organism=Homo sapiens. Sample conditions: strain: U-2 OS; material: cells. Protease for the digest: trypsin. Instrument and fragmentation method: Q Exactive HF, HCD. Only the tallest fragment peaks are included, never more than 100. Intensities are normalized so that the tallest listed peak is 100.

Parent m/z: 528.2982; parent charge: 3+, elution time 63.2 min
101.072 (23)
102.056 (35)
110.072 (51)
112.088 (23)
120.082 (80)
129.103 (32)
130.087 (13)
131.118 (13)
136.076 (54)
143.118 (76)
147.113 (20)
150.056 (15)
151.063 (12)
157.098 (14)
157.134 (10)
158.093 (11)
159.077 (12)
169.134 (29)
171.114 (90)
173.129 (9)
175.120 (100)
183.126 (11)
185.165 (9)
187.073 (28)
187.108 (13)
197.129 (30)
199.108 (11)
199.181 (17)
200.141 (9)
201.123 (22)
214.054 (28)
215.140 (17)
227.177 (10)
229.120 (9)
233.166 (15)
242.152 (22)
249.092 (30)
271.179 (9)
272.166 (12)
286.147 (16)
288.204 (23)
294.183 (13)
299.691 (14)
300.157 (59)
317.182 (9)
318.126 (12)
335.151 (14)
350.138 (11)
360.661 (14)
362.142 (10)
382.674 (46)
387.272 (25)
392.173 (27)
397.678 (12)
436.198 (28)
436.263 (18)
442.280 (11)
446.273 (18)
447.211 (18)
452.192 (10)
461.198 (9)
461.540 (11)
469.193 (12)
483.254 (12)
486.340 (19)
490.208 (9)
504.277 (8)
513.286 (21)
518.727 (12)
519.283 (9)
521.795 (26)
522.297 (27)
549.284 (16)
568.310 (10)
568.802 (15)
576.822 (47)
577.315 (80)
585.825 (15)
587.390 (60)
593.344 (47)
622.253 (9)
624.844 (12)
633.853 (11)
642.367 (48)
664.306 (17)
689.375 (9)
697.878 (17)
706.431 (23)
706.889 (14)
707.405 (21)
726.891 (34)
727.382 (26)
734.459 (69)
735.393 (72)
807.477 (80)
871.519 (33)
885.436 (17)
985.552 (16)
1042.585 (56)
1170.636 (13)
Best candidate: LGELQGNHFTVVLR
Assignment confidence: 99%
Competing matches: n/a
Mods: none
Precursor error: +6.3 ppm
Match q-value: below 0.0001
Species: Homo sapiens
Order not fixed by the main ion series: G6-N7
Fragment annotation: 175.120 y1 +R, 288.204 y2 +L, 387.272 y3 +V, 486.340 y4 +V, 587.390 y5 +T, 734.459 y6 +F, 871.519 y7 +H, 436.263 y7²⁺, 1042.585 y9 +GN, 521.795 y9²⁺, 1170.636 y10 +Q, 585.825 y10²⁺, 642.367 y11²⁺ +L, 706.889 y12²⁺ +E, 735.393 y13²⁺ +G, 171.114 b2 +LG, 300.157 b3 +E, 158.093 y1-NH3, 271.179 y2-NH3, 513.286 y9-NH3²⁺, 576.822 y10-H2O²⁺, 577.315 y10-NH3²⁺, 633.853 y11-NH3²⁺, 697.878 y12-H2O²⁺, 726.891 y13-NH3²⁺, 143.118 a2, 522.297 p-H2O³⁺, 159.077 int. GE-CO, 173.129 int. TV-CO, 187.073 int. GE, 201.123 int. TV, 242.152 int. LQ, 101.072 imm. Q, 102.056 imm. E, 110.072 imm. H, 112.088 imm. R-NH3, 120.082 imm. F
Probably mixed in: TM[Oxidation]TLFSALR/2 at m/z 528.28, with 249.092 b2, 350.138 b3, 446.273 y4, 593.344 y5, 706.431 y6, 807.477 y7